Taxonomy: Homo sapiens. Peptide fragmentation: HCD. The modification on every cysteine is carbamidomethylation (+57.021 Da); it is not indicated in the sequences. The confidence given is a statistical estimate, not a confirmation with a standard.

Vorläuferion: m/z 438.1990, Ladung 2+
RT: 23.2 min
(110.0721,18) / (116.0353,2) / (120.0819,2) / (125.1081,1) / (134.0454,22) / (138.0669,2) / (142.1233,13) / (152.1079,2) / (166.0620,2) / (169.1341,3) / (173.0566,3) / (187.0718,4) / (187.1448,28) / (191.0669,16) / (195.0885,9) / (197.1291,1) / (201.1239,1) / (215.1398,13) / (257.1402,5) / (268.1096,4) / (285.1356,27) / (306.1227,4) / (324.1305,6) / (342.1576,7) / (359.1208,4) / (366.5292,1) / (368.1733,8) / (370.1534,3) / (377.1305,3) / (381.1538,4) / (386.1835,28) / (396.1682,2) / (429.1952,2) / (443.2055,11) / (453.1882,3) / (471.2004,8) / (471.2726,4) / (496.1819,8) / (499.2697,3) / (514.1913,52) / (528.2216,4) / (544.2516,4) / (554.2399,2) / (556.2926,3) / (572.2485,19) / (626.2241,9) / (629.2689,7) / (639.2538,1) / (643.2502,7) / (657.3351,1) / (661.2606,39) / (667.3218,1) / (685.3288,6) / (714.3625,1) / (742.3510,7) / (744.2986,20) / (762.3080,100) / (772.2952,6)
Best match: ITFHGEGD
Assignment confidence: confident, 99%
Elemental formula: C38H54N10O14
Mass error: +1.5 ppm
Explained intensity: 84%
Bonds covered: 7 of 7
Protein match: DnaJ homolog subfamily A member 1 (DNAJA1, P31689)
Precursor neutral mass: 874.383 Da
Order taken from the database: none
Peak assignments: y1+ at 134.0454; y2+ at 191.0669; y4+ at 377.1305; y5+ at 514.1913; y6+ at 661.2606; y7+ at 762.3080; b2+ at 215.1398; b4+ at 499.2697; b5+ at 556.2926; b6+ at 685.3288; b7+ at 742.3510; y1-H2O+ at 116.0353; y2-H2O+ at 173.0566; y4-H2O+ at 359.1208; y5-H2O+ at 496.1819; y6-H2O+ at 643.2502; y7-H2O+ at 744.2986; b2-H2O+ at 197.1291; b6-H2O+ at 667.3218; a2+ at 187.1448; a4+ at 471.2726; a6+ at 657.3351; a7+ at 714.3625; precursor-H2O++ at 429.1952; internal GE at 187.0718; internal HG at 195.0885; internal FH-CO at 257.1402; internal FH at 285.1356; internal HGE-H2O at 306.1227; internal HGE at 324.1305; internal FHG at 342.1576; internal TFH-H2O at 368.1733; internal HGEG at 381.1538; internal TFH at 386.1835; internal TFHG at 443.2055; internal FHGE at 471.2004; imm H at 110.0721; imm F at 120.0819